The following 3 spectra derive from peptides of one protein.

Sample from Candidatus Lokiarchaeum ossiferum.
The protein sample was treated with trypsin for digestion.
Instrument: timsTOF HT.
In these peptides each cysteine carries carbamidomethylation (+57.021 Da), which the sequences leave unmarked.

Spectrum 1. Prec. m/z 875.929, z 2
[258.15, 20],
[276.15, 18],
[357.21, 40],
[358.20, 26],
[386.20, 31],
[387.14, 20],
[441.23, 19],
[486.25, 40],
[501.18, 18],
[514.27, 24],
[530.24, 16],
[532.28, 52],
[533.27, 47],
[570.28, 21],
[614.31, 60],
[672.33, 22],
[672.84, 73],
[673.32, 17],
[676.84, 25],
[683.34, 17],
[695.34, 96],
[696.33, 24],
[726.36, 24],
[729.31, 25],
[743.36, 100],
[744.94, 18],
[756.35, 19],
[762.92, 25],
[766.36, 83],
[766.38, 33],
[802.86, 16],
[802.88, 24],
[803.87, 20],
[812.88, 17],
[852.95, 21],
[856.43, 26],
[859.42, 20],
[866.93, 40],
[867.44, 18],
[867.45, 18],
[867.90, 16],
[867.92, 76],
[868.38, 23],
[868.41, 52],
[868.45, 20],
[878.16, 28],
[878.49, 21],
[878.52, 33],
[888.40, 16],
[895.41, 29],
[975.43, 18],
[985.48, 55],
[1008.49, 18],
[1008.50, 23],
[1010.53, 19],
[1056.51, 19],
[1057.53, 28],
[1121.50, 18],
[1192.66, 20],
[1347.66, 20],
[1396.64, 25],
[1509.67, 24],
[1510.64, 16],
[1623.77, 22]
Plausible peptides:
1) KIDEQELEAYQQEK, 99%
Peak annotations: 743.36 [b6], 695.34 [y5], 766.36 [y6], 614.31 [b5], 985.48 [b8], 532.28 [y4], 357.21 [b3], 486.25 [b4], 866.93 [prec-18(2+)], 386.20 [y3-18], 895.41 [y7], 856.43 [b7], 1509.67 [y12], 514.27 [y4-18], 802.88 [b13(2+)], 1008.50 [y8], 258.15 [y2-18], 1347.66 [b11], 1056.51 [b9], 276.15 [y2]

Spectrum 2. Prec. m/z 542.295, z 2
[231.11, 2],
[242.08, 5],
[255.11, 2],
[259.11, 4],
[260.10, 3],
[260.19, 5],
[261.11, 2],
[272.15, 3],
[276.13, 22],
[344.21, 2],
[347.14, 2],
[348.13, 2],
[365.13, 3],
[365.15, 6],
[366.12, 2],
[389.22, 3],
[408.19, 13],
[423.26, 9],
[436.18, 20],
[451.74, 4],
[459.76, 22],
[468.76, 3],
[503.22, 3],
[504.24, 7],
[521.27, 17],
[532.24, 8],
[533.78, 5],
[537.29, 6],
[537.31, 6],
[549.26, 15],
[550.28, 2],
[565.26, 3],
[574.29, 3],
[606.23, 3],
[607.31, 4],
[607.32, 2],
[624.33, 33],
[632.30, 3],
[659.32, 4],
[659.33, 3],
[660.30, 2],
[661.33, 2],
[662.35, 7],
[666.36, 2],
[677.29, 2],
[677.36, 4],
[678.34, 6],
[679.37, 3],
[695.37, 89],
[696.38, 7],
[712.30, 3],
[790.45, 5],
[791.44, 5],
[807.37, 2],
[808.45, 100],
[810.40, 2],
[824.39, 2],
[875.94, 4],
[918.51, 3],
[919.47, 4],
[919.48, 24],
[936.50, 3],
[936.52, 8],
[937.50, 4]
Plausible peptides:
1) FQIASNYLK, 99%
Peak annotations: 808.45 [y7], 695.37 [y6], 624.33 [y5], 919.48 [y8-17], 276.13 [b2], 459.76 [y8-18(2+)], 436.18 [internal ASNY], 423.26 [y3], 936.52 [y8], 678.34 [y6-17], 537.31 [y4], 365.15 [internal SNY], 790.45 [y7-18], 791.44 [y7-17], 260.19 [y2], 533.78 [prec-17(2+)], 259.11 [b2-17], 677.36 [y6-18], 607.31 [y5-17], 919.47 [b8-18], 468.76 [y8(2+)], 389.22 [b3], 918.51 [y8-18], 824.39 [b7], 661.33 [b6], 347.14 [internal SNY-18], 807.37 [b7-17]

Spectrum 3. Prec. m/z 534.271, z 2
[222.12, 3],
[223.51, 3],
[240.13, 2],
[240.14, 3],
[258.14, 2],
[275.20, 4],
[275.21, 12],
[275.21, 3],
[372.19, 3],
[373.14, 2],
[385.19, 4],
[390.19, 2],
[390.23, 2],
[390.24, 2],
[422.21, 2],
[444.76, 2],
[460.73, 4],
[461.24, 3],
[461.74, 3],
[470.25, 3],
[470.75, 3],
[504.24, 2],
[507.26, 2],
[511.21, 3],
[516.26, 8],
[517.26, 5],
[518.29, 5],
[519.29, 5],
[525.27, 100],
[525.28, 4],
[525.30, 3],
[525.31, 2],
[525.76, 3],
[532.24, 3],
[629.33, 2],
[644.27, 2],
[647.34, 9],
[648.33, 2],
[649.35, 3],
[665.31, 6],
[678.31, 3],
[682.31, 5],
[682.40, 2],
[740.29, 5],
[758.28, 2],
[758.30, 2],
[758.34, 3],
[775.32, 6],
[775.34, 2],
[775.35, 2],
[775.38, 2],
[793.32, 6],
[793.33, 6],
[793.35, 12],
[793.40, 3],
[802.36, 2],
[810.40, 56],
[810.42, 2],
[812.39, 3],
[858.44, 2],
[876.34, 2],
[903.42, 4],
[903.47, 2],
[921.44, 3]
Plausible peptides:
1) EKYEQDKK, 99%
Peak annotations: 525.27 [prec-18(2+)], 810.40 [y6], 275.21 [y2], 647.34 [y5], 775.32 [b6-18], 793.33 [b6], 518.29 [y4], 903.42 [b7-18], 921.44 [b7], 372.19 [internal QDK], 461.74 [y7-17(2+) iso1], 678.31 [b5], 240.14 [b2-18], 532.24 [b4-18], 461.24 [y7-17(2+)], 525.76 [prec-17(2+)], 258.14 [b2], 390.24 [y3], 373.14 [internal EQD], 629.33 [y5-18]

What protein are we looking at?
Uncharacterized protein (NEF87_004051, A0ABY6HWK5).

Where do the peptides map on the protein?
EKYEQDKK (123-130), KIDEQELEAYQQEK (208-221), FQIASNYLK (267-275).

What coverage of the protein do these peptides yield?
Covered residues: 31/488 (6%).